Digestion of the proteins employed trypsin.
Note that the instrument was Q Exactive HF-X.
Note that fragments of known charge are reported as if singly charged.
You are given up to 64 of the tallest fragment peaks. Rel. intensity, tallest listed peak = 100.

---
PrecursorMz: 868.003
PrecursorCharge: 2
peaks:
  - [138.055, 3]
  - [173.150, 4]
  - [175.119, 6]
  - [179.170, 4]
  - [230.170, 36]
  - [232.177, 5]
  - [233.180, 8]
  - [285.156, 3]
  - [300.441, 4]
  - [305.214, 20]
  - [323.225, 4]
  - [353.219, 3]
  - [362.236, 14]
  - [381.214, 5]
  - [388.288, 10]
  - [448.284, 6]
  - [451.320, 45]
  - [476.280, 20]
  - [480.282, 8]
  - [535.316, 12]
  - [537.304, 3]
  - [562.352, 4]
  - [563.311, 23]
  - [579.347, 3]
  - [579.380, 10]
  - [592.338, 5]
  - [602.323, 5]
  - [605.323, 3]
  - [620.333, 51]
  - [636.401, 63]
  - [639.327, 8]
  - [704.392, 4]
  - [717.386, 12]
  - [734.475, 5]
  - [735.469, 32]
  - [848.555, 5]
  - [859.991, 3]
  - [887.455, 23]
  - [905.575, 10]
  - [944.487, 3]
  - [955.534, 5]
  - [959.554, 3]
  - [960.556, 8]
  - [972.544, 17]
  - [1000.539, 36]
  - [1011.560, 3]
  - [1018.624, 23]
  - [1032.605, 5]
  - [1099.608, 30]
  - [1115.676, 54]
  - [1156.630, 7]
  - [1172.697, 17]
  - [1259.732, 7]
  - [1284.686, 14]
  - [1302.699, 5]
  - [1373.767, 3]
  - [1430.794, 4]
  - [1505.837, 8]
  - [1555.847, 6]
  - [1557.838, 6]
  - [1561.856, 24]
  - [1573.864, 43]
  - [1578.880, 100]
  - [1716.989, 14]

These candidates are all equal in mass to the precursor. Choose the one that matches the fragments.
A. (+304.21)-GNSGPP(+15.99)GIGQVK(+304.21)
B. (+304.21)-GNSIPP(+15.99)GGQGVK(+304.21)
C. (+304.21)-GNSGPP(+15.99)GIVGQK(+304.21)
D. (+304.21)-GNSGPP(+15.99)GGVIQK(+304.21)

Choose C, (+304.21)-GNSGPP(+15.99)GIVGQK(+304.21). b and y ions matched: 17 for A, 10 for B, 21 for C and 18 for D.

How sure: good
Peaks accounted for: int(VGQ) 285.16, whole tag 305.21, b1 362.24, int(PP(+15.99)GI) 381.21, a2 448.28, y1 451.32, b2 476.28, int(PP(+15.99)GIV) 480.28, a3 535.32, int(PP(+15.99)GIVG) 537.30, y2-NH3 562.35, b3 563.31, y2 579.38, a4 592.34, b4-H2O 602.32, b4 620.33, y3 636.40, b5 717.39, y4 735.47, y5 848.56, b7 887.46, y6 905.58, a8 972.54, b8 1000.54, y7 1018.62, b9 1099.61, y8 1115.68, b10 1156.63, y9 1172.70, y10 1259.73, b11 1284.69, y11 1373.77